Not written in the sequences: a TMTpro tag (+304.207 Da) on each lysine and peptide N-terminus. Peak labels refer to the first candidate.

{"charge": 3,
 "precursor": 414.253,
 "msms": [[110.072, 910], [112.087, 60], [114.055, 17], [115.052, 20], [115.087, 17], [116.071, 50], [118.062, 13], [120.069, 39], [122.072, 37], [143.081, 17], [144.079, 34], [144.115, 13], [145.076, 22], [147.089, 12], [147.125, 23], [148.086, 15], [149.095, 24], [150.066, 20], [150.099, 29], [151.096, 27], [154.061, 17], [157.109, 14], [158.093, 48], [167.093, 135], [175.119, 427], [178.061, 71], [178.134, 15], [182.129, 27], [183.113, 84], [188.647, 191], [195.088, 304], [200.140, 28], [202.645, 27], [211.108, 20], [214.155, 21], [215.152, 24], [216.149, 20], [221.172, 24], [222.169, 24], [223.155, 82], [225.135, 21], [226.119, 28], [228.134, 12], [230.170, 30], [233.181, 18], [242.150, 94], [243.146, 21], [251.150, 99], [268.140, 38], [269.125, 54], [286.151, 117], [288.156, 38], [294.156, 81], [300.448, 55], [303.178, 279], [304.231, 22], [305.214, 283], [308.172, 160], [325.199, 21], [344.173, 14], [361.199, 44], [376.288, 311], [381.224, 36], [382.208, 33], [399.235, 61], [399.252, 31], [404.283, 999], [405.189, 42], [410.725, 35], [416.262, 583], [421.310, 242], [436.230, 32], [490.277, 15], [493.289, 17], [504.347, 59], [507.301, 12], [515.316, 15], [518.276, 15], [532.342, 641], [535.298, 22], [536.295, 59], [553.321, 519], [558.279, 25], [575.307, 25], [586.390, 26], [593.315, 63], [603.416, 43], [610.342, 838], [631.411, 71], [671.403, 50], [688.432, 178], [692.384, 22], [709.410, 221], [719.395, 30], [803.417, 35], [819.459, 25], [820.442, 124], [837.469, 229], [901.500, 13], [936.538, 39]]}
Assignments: 175.119 -> y1 +R; 303.178 -> y2 +Q; 416.262 -> y3 +L; 553.321 -> y4 +H; 610.342 -> y5 +G; 709.410 -> y6 +V; 837.469 -> y7 +Q; 404.283 -> b1 +V; 532.342 -> b2 +Q; 631.411 -> b3 +V; 688.432 -> b4 +G; 157.109 -> y1-H2O; 158.093 -> y1-NH3; 286.151 -> y2-NH3; 399.235 -> y3-NH3; 536.295 -> y4-NH3; 593.315 -> y5-NH3; 692.384 -> y6-NH3; 820.442 -> y7-NH3; 410.725 -> y7-NH3^2; 515.316 -> b2-NH3; 671.403 -> b4-NH3; 376.288 -> a1; 504.347 -> a2; 603.416 -> a3; 167.093 -> internal GH-CO; 195.088 -> internal GH; 200.140 -> internal QV-CO; 214.155 -> internal LQ-CO; 223.155 -> internal HL-CO; 228.134 -> internal QV; 242.150 -> internal LQ; 251.150 -> internal HL; 294.156 -> internal VGH; 308.172 -> internal GHL; 436.230 -> internal GHLQ; 110.072 -> immonium H; 112.087 -> immonium R-NH3; 305.214 -> intact tag
Call: VQVGHLQR
Confidence: 0.99
Modifications: only the fixed ones; Intensity explained: 80%; Bond coverage: 7 of 7; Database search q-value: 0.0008; From protein: Xin actin-binding repeat-containing protein 1 (XIRP1, Q702N8); Residues: 397-404; Protein's organism: Homo sapiens

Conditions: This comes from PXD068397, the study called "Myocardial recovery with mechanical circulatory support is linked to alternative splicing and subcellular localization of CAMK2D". The sample comes from Homo sapiens. Proteolysis: trypsin. The peptides were measured on Q Exactive HF-X. Where isotope peaks gave a fragment's charge, it was converted to its singly charged m/z.